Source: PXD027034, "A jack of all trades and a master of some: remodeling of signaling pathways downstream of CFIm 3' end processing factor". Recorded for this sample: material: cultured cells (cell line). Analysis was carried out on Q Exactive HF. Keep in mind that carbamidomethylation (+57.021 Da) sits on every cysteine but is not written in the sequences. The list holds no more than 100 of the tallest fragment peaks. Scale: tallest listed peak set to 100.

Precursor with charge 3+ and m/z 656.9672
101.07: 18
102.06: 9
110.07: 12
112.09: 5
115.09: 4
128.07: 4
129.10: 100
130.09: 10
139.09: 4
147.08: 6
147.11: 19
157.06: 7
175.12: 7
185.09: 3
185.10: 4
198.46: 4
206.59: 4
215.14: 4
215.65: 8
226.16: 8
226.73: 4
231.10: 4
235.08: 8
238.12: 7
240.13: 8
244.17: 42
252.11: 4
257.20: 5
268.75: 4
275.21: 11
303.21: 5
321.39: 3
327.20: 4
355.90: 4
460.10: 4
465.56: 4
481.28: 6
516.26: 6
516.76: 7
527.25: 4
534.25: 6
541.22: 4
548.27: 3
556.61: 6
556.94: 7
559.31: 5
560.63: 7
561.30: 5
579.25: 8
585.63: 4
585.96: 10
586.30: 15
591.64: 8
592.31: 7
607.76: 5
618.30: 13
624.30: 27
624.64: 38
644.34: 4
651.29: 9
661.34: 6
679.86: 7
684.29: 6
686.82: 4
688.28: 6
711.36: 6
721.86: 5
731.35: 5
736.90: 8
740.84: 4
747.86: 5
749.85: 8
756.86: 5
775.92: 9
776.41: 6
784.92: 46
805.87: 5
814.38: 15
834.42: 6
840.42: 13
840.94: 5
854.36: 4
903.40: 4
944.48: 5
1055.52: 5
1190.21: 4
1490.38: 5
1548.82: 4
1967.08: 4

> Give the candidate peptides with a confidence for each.
DGEKEESKKEETPGT[Phospho]PK - fairly high, 85% or DGEKEESKKEET[Phospho]PGTPK - very low, 15%
Localization is not certain.

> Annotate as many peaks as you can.
102.06 immonium E, 129.10 y1-H2O+, 130.09 y1-NH3+, 147.11 y1+, 226.16 y2-H2O+, 244.17 y2+, 327.20 y3-H3PO4+, 481.28 y5-H3PO4+, 516.26 b9++, 516.76 b9++ isotope, 541.22 b5-H2O+, 556.61 y14+++, 556.94 y14+++ isotope, 579.25 y5+, 592.31 y11-H3PO4++, 624.30 parent-H3PO4+++, 624.64 parent-H3PO4+++ isotope, 651.29 parent-NH3+++, 686.82 b12-H2O++, 688.28 b6+, 711.36 y7-H3PO4+, 814.38 b15-H3PO4++, 840.42 y8-H3PO4+, 854.36 b15-H2O++, 903.40 b8+